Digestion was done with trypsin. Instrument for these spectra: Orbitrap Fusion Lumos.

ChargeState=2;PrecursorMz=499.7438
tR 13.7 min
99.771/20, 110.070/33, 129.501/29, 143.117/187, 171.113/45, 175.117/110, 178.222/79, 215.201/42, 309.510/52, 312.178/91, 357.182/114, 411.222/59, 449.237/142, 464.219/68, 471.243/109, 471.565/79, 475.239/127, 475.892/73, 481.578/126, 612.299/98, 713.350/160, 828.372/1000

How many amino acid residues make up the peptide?
The peptide is 8 residues long.

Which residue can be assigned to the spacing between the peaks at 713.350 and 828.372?
The spacing of 115.022 matches aspartate (D), whose residue mass is 115.027.

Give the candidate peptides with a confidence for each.
AVDTYHHR
Posterior probability: 99%

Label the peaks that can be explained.
110.070 = H immonium, 143.117 = a2, 171.113 = b2, 175.117 = y1, 312.178 = y2, 357.182 = y5^2+, 449.237 = y3, 464.219 = y7^2+, 612.299 = y4, 713.350 = y5, 828.372 = y6

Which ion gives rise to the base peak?
At m/z 828.372: y6, corresponding to the last 6 residues (DTYHHR), charge 1+.

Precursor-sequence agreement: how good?
Compared with the calculated m/z (499.7438), the error amounts to +0.1 ppm.